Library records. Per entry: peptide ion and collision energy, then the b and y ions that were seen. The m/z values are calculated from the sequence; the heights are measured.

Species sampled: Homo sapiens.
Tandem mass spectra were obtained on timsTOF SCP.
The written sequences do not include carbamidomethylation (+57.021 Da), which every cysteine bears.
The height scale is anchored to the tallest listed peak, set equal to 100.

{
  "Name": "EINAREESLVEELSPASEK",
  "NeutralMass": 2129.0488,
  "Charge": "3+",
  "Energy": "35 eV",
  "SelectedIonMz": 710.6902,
  "mz": [531.2773, 618.3093, 1042.5164, 430.7216, 521.7618, 366.2003, 584.3151, 635.8173, 601.3192, 544.7772, 860.4360, 700.3386, 713.3577, 887.4469, 731.3934, 851.9283, 944.4683, 842.4003, 1088.5470, 989.4786, 495.2429, 929.4323, 1141.5847, 800.3967, 465.2198],
  "relInt": [100, 95, 61, 60, 55, 53, 52, 50, 49, 42, 41, 41, 33, 33, 32, 30, 30, 29, 29, 27, 23, 20, 18, 14, 4],
  "ion": ["y5", "y6", "b9", "y8 2+", "b9 2+", "y7 2+", "b5", "b11 2+", "y11 2+", "y10 2+", "y8", "b12 2+", "b6", "y16 2+", "y7", "y15 2+", "y17 2+", "b7", "y10", "y9", "y9 2+", "b8", "b10", "b14 2+", "b8 2+"]
}

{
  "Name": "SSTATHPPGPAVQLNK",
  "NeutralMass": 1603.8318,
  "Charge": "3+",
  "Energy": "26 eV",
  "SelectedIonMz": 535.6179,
  "mz": [715.8912, 665.3673, 510.7955, 418.6985, 826.4781, 462.2691, 601.3668, 759.4072, 672.4039, 276.1190, 261.1557, 682.3155, 385.2320, 502.2984, 374.2398, 579.3250, 629.8488, 1020.5837, 585.2627, 836.3897, 769.4567, 1157.6426, 1004.4796, 923.5309],
  "relInt": [100, 83, 71, 47, 46, 40, 39, 38, 37, 34, 33, 33, 32, 31, 29, 29, 29, 27, 26, 26, 26, 23, 18, 13],
  "ion": ["y14 2+", "y13 2+", "y10 2+", "b9 2+", "y8", "y9 2+", "y5", "y15 2+", "y6", "b3", "y2", "b7", "y7 2+", "y4", "y3", "y11 2+", "y12 2+", "y10", "b6", "b9", "y7", "y11", "b11", "y9"]
}

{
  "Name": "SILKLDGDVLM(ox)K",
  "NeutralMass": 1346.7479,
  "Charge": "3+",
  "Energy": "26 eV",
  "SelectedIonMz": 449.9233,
  "mz": [517.7812, 574.3232, 601.3285, 442.3024, 407.2323, 842.4618, 621.3276, 311.1674, 294.1482, 678.3491, 906.4601, 506.3007, 793.3760],
  "relInt": [100, 88, 87, 83, 73, 55, 54, 48, 46, 37, 36, 35, 32],
  "ion": ["y9 2+", "y10 2+", "b11 2+", "b4", "y3", "b8", "y5", "y5 2+", "y2", "y6", "y8", "y4", "y7"]
}

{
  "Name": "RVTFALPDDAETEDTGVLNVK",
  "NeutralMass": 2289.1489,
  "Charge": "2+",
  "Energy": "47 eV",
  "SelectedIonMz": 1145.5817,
  "mz": [572.3766, 688.4141, 473.3082, 845.4727, 1015.5208],
  "relInt": [100, 74, 43, 31, 22],
  "ion": ["y5", "b6", "y4", "y8", "b9"]
}

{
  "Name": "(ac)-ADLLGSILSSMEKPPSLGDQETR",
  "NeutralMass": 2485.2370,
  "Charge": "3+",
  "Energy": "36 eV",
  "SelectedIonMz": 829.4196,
  "mz": [342.1660, 550.2726, 455.2500, 944.4777, 787.8776, 887.9356, 614.3200, 831.3936, 533.2678, 501.7462, 229.0819, 512.2715, 694.3605, 825.4716, 1016.5044, 1002.4850, 987.9937, 744.3616, 678.8413, 599.3035, 648.2947, 705.3162, 818.4003, 712.3876, 1187.1019, 1099.5378, 912.5037, 1073.0464],
  "relInt": [100, 65, 64, 41, 35, 33, 33, 32, 31, 30, 27, 26, 24, 24, 23, 23, 20, 19, 19, 19, 18, 17, 17, 17, 15, 14, 14, 11],
  "ion": ["b3", "y10 2+", "b4", "y17 2+", "y14 2+", "y16 2+", "y11 2+", "y15 2+", "y4", "y9 2+", "b2", "b5", "b13 2+", "b8", "y19 2+", "y9", "y18 2+", "y13 2+", "y12 2+", "b6", "y5", "y6", "y7", "b7", "y22 2+", "y10", "b9", "y20 2+"]
}

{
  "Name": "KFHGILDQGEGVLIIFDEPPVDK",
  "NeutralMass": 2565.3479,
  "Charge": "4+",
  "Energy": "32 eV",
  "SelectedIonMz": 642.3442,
  "mz": [754.4170, 473.7295, 591.7988, 563.2880, 458.2609, 697.8750, 406.2267, 555.3137, 684.3563, 946.4517, 641.3329, 811.4461, 939.5047, 470.2560],
  "relInt": [100, 98, 90, 89, 83, 75, 72, 69, 68, 55, 54, 32, 21, 7],
  "ion": ["b14 2+", "y8 2+", "b11 2+", "b10 2+", "y4", "b13 2+", "b7 2+", "y5", "y6", "y8", "b12 2+", "b7", "b8", "b8 2+"]
}

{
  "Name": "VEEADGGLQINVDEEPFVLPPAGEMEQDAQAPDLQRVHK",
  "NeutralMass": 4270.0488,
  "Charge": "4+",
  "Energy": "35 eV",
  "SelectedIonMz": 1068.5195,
  "mz": [429.1980, 1109.0394, 601.2464, 544.2249, 1165.5815, 771.3519, 899.4105, 358.1609, 1225.6060],
  "relInt": [100, 75, 72, 71, 66, 57, 57, 41, 35],
  "ion": ["b4", "y20 2+", "b6", "b5", "y21 2+", "b8", "b9", "b3", "b12"]
}

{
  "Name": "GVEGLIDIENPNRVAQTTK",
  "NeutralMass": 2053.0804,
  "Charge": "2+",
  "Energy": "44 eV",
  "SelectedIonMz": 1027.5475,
  "mz": [343.1612, 456.2453, 548.3038, 1370.7386, 1128.6119, 647.3723, 797.4404],
  "relInt": [100, 91, 56, 50, 46, 43, 9],
  "ion": ["b4", "b5", "y5", "y12", "y10", "y6", "b8"]
}

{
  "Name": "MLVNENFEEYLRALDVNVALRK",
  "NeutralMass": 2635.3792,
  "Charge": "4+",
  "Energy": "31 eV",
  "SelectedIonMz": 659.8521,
  "mz": [895.0020, 586.4035, 914.5418, 416.2980, 799.5148, 487.3351, 830.4807, 700.4464, 684.4277, 245.1318],
  "relInt": [100, 75, 61, 58, 58, 55, 54, 50, 40, 39],
  "ion": ["y15 2+", "y5", "y8", "y3", "y7", "y4", "y14 2+", "y6", "y12 2+", "b2"]
}